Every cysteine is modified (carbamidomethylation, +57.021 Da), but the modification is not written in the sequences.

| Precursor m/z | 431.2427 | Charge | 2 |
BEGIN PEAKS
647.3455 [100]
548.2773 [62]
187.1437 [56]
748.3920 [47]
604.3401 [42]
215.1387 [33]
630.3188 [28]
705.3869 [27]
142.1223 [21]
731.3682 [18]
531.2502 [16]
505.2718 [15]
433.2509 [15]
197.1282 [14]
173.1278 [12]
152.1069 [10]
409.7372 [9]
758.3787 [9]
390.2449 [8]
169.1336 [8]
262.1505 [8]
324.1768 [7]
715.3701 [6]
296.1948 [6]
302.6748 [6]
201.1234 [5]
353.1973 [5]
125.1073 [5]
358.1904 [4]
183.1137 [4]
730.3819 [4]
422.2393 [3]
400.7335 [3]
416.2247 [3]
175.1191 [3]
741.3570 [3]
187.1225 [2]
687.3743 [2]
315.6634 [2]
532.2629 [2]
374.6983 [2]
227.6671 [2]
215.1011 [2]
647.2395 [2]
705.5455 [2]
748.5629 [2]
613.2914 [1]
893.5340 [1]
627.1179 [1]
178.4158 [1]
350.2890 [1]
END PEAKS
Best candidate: LTVDK(carb)SR (90%)
Modifications: carbamylation on K5; Calculated monoisotopic mass: 860.4716 Da; Explained intensity: 69%; Bonds covered: 6 of 6
Peaks accounted for: {"TV-CO internal": 173.13, "y1": 175.12, "TV-H2O internal": 183.11, "a2": 187.14, "b2-H2O": 197.13, "TV internal": 201.12, "VD internal": 215.10, "b2": 215.14, "y2": 262.15, "b3-H2O": 296.19, "y5-NH3²⁺": 315.66, "y5²⁺": 324.18, "y6²⁺": 374.70, "y3-NH3": 416.22, "precursor-H2O²⁺": 422.24, "y3": 433.25, "y4-NH3": 531.25, "y4": 548.28, "y5-NH3": 630.32, "y5": 647.35, "y6-H2O": 730.38, "y6-NH3": 731.37, "y6": 748.39}

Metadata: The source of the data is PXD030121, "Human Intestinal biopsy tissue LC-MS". Taxon: Homo sapiens. The digest was prepared with trypsin. The spectra come from Orbitrap Exploris 480, and fragmentation was by HCD.